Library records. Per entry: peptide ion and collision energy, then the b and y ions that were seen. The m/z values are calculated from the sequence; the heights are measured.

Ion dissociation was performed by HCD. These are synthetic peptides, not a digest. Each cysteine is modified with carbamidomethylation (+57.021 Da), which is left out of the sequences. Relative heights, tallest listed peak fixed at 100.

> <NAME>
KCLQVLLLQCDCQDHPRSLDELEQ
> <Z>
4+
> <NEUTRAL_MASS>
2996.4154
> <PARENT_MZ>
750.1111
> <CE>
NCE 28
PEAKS
147.08: 100% <y1>
276.12: 13% <y2>
315.18: 3% <b5++>
371.72: 20% <b6++>
428.26: 9% <b7++>
530.28: 14% <b4>
629.34: 50% <b5>
742.43: 42% <b6>
813.86: 15% <y13++>
855.51: 46% <b7>
870.41: 20% <b21+++>
871.38: 19% <y14++>
908.11: 11% <b22+++>
968.60: 8% <b8>
1015.42: 20% <y16++>
1071.96: 19% <y17++>
1086.54: 11% <y9>
1128.50: 10% <y18++>
1223.60: 7% <y10>
END

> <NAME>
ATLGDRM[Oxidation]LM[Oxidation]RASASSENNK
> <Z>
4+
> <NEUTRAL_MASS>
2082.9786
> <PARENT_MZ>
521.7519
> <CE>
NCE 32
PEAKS
147.11: 8% <y1>
173.09: 27% <b2>
261.16: 6% <y2>
339.66: 1% <y6++>
375.20: 6% <y3>
504.24: 5% <y4>
542.93: 5% <y14+++>
581.27: 5% <y15+++>
591.27: 6% <y5>
600.28: 68% <y16+++>
605.78: 1% <y11++>
608.62: 1% <b17+++>
637.97: 100% <y17+++>
662.32: 2% <y12++>
668.33: 2% <b12++>
671.65: 28% <y18+++>
678.31: 4% <y6>
703.85: 1% <b13++>
735.84: 1% <y13++>
747.36: 1% <b14++>
836.37: 3% <y8>
907.41: 2% <y9>
END

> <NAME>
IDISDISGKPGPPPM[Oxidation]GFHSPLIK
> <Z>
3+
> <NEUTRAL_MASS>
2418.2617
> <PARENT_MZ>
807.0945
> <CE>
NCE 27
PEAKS
147.11: 33% <y1>
187.14: 15% <y3++>
229.12: 77% <b2>
260.20: 17% <y2>
342.20: 25% <b3>
429.23: 15% <b4>
470.33: 23% <y4>
544.26: 39% <b5>
657.35: 19% <b6>
745.89: 35% <y14++>
789.90: 33% <b16++>
801.40: 67% <b8>
838.45: 25% <y16++>
881.97: 100% <y17++>
996.02: 28% <y19++>
1039.54: 100% <y20++>
END

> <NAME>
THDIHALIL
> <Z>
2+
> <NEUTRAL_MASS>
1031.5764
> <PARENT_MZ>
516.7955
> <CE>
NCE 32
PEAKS
132.10: 18% <y1>
239.11: 9% <b2>
245.19: 14% <y2>
302.65: 51% <b5++>
338.16: 100% <b6++>
354.14: 9% <b3>
394.71: 27% <b7++>
451.25: 6% <b8++>
466.27: 3% <y8++>
467.22: 7% <b4>
604.28: 13% <b5>
675.32: 40% <b6>
788.40: 23% <b7>
901.49: 3% <b8>
END

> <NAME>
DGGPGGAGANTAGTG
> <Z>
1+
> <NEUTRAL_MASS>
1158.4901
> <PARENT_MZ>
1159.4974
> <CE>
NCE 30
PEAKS
512.21: 71% <b7>
569.23: 37% <b8>
640.27: 95% <b9>
648.29: 50% <y8>
855.36: 53% <b11>
930.43: 100% <y12>
987.45: 45% <y13>
END

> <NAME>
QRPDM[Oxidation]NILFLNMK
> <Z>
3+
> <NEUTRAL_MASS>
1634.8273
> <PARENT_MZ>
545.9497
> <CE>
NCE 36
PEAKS
147.11: 68% <y1>
278.15: 14% <y2>
285.17: 18% <b2>
322.64: 17% <b5++>
392.20: 60% <y3>
497.25: 51% <b4>
505.28: 48% <y4>
644.28: 34% <b5>
652.35: 100% <y5>
758.33: 90% <b6>
765.43: 87% <y6>
END